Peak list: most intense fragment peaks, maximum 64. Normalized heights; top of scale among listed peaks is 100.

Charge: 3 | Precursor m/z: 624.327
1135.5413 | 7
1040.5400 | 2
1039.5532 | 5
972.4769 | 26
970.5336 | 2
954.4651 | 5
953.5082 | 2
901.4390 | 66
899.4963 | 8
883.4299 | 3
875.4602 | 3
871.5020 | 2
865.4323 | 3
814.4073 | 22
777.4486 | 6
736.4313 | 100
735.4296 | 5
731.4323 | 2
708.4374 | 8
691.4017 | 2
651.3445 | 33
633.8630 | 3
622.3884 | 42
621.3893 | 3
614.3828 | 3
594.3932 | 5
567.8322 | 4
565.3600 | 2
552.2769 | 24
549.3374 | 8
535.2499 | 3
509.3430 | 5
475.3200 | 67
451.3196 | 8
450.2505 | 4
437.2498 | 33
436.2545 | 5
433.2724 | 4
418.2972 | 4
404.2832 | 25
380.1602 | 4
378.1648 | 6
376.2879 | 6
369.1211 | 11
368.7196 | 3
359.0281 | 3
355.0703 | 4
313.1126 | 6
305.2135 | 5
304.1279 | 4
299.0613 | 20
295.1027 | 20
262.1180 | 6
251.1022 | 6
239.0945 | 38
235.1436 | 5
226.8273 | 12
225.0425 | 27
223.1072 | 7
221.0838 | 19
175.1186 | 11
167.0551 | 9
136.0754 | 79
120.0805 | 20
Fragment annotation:
mz,ion
175.1186,y1 +R
437.2498,y3 +YV
552.2769,y4 +D
651.3445,y5 +V
814.4073,y6 +Y
901.4390,y7 +S
972.4769,y8 +A
1135.5413,y9 +Y
404.2832,b1 +(+304.21)-V
475.3200,b2 +A
622.3884,b3 +F
736.4313,b4 +N
899.4963,b5 +Y
970.5336,b6 +A
535.2499,y4-NH3
883.4299,y7-H2O
954.4651,y8-H2O
953.5082,b6-NH3
1039.5532,b7-H2O
1040.5400,b7-NH3
376.2879,a1
594.3932,a3
708.4374,a4
871.5020,a5
223.1072,int SY-CO
251.1022,int SY
262.1180,int FN
378.1648,int YVD
120.0805,F immonium
136.0754,Y immonium
305.2135,tag ion
ID: (+304.21)-VAFNYASYVDYVR
How sure: secure, 99%
PTMs: a TMTpro tag on the N-terminus | Formula: C82[13C]7H128N18[15N]2O24 | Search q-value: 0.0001 | Protein's organism: Bdellovibrio bacteriovorus | Neutral mass: 1869.959 Da | Order not shown by the fragments: Y11-V12

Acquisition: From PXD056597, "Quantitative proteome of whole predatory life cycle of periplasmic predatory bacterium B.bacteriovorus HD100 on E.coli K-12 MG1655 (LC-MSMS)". This sample is of Bdellovibrio bacteriovorus HD100 origin. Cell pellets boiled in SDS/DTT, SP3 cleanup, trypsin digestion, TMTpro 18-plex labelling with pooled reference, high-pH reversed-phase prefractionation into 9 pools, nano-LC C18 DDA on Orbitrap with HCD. Experimental condition: strain: HD100 and K-12 MG1655; material: cell pellet; genotype: wild type; medium: Ca/HEPES buffer. The peptides result from digestion with trypsin. The experiment used Orbitrap Fusion Lumos as its mass spectrometer.